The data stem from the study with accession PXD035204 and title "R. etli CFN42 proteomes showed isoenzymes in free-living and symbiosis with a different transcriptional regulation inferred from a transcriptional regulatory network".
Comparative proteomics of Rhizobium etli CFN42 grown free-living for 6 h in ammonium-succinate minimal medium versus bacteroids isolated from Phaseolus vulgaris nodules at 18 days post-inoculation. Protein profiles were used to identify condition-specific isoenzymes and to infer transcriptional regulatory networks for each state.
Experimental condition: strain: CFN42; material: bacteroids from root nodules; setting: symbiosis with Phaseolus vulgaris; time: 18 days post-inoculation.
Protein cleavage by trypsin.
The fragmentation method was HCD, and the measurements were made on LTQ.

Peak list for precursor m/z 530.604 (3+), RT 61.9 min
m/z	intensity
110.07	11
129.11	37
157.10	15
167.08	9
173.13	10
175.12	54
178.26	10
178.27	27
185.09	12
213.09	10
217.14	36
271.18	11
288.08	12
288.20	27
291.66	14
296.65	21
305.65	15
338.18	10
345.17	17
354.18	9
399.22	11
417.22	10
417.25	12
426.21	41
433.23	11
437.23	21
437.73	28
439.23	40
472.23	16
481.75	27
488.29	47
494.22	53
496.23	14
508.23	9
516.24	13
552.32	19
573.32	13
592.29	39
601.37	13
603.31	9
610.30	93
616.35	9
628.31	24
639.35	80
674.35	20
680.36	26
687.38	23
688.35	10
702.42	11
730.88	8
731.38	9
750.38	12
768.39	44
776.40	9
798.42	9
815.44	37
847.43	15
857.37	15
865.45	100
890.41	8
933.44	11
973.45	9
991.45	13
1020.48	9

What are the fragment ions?
175.12	y1
338.18	y2
439.23	y3
552.32	y4
639.35	y5
768.39	y6
865.45	y7
433.23	y7^2
481.75	y8^2
680.36	y12^2
730.88	y13^2
628.31	b6
750.38	y6-H2O
847.43	y7-H2O
213.09	b2-H2O
426.21	b4-H2O
610.30	b6-H2O
305.65	b6-H2O^2
354.18	b7-H2O^2
933.44	b9-H2O
1020.48	b10-H2O
157.10	internal PS-CO
167.08	internal PS-H2O
185.09	internal PS
731.38	y13^2 M+1

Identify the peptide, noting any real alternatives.
ETGRPSPPESLTYR
Confidence in the match: confident

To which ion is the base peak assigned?
Ion: y7. m/z: 865.45. Corresponds to the last 7 residues (PESLTYR), charge 1+.

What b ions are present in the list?
b6.

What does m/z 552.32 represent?
The signal at m/z 552.32 corresponds to y4, namely the last 4 residues (LTYR), charge 1+.

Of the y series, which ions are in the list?
y1, y2, y3, y4, y5, y6, y7, y8, y12 and y13.